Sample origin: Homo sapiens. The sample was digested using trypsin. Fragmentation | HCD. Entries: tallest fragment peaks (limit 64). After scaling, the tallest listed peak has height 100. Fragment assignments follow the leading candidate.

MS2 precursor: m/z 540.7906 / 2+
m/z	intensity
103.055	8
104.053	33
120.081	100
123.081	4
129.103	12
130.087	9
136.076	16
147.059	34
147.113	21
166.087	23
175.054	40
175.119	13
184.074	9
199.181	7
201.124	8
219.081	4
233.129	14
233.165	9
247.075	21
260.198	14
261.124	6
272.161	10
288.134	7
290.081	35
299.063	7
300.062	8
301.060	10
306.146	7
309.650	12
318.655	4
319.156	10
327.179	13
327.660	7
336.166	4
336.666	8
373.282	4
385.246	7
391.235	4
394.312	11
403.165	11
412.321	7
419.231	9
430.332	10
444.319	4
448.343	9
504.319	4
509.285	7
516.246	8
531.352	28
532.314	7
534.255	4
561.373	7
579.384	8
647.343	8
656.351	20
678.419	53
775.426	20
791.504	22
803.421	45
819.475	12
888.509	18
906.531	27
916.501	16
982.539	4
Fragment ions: 147.113 -> y1 | 260.198 -> y2 | 373.282 -> y3 | 444.319 -> y4 | 531.352 -> y5 | 678.419 -> y6 | 791.504 -> y7 | 906.531 -> y8 | 175.054 -> b1 | 290.081 -> b2 | 403.165 -> b3 | 129.103 -> y1-H2O | 130.087 -> y1-NH3 | 147.059 -> a1 | 272.161 -> internal SAL | 288.134 -> internal FSA-H2O | 306.146 -> internal FSA | 385.246 -> internal SALI | 419.231 -> internal LFSA | 104.053 -> Imm-M | 120.081 -> Imm-F
Match: [Carbamyl]-MDLFSALIK
Probability correct: 0.99
Mods: carbamylation on the N-terminus
Chemical formula: C49H81N11O14S
Matched intensity: 52%
Backbone bonds with an ion: 8 of 8
Residues the ladder does not order: none